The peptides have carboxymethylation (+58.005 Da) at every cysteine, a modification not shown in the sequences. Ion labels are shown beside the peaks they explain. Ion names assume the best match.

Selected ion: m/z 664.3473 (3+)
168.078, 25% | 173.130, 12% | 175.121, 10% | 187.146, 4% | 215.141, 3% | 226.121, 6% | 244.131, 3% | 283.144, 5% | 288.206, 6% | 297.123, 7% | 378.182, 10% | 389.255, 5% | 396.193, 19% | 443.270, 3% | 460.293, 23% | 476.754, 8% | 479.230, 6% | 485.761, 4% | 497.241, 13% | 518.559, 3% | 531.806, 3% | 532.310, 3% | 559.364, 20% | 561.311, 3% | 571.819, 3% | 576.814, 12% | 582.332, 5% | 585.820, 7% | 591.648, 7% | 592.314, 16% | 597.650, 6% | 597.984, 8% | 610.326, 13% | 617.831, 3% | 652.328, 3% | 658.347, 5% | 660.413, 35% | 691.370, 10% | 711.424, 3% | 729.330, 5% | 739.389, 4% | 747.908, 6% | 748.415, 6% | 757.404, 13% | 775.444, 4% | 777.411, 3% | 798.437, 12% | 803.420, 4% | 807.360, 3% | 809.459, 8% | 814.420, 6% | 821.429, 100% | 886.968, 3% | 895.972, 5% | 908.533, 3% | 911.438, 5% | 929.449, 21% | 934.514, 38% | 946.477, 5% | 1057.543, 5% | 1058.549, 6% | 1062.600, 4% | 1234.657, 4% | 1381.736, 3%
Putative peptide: unknown

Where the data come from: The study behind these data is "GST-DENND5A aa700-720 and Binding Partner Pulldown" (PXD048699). This one is from Rattus norvegicus. Proteins were proteolysed with trypsin. Mass spectrometer used: Orbitrap Fusion.